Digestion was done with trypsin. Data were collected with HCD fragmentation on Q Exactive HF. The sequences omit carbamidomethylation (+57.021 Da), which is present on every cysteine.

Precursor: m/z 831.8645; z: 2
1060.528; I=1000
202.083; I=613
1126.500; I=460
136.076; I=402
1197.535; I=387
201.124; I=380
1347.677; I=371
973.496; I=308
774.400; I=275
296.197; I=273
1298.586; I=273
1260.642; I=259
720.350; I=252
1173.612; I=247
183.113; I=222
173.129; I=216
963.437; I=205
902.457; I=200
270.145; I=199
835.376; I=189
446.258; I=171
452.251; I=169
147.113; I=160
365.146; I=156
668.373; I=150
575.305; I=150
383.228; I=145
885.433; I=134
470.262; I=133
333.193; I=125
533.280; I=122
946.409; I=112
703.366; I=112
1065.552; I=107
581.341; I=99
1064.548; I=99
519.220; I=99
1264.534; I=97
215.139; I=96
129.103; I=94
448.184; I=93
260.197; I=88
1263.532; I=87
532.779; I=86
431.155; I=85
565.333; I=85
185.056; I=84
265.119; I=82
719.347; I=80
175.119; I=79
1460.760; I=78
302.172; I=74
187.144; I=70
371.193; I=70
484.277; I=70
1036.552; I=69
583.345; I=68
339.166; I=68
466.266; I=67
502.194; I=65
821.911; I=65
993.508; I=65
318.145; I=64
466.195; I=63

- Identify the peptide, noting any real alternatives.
  SNYTAYQDCNLWK [99%]

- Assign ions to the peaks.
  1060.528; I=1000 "?"
202.083; I=613 "b(2)"
1126.500; I=460 "y(8)"
136.076; I=402 "imm(Y)"
1197.535; I=387 "y(9)"
201.124; I=380 "?"
1347.677; I=371 "?"
973.496; I=308 "?"
774.400; I=275 "?"
296.197; I=273 "?"
1298.586; I=273 "y(10)"
1260.642; I=259 "?"
720.350; I=252 "y(5)"
1173.612; I=247 "?"
183.113; I=222 "?"
173.129; I=216 "?"
963.437; I=205 "y(7)"
902.457; I=200 "?"
270.145; I=199 "?"
835.376; I=189 "y(6)"
446.258; I=171 "?"
452.251; I=169 "?"
147.113; I=160 "y(1)"
365.146; I=156 "b(3)"
668.373; I=150 "?"
575.305; I=150 "?"
383.228; I=145 "?"
885.433; I=134 "?"
470.262; I=133 "?"
333.193; I=125 "y(2)"
533.280; I=122 "?"
946.409; I=112 "y(7)-NH3"
703.366; I=112 "?"
1065.552; I=107 "?"
581.341; I=99 "?"
1064.548; I=99 "?"
519.220; I=99 "b(5)-H2O"
1264.534; I=97 "?"
215.139; I=96 "?"
129.103; I=94 "y(1)-H2O"
448.184; I=93 "b(4)-H2O"
260.197; I=88 "?"
1263.532; I=87 "?"
532.779; I=86 "?"
431.155; I=85 "?"
565.333; I=85 "?"
185.056; I=84 "b(2)-NH3"
265.119; I=82 "?"
719.347; I=80 "?"
175.119; I=79 "?"
1460.760; I=78 "?"
302.172; I=74 "?"
187.144; I=70 "?"
371.193; I=70 "?"
484.277; I=70 "?"
1036.552; I=69 "?"
583.345; I=68 "?"
339.166; I=68 "?"
466.266; I=67 "?"
502.194; I=65 "?"
821.911; I=65 "?"
993.508; I=65 "?"
318.145; I=64 "?"
466.195; I=63 "b(4)"
Probable co-eluting peptide: VTLSSISAQAQEGELK, 2+, precursor 830.94. Ions: b(2) 201.124, y(2) 260.197, y(4) 446.258, y(5) 575.305, y(6) 703.366, y(7) 774.400, y(8) 902.457, y(9) 973.496, y(10) 1060.528, y(11) 1173.612, y(12) 1260.642, y(13) 1347.677, y(14) 1460.760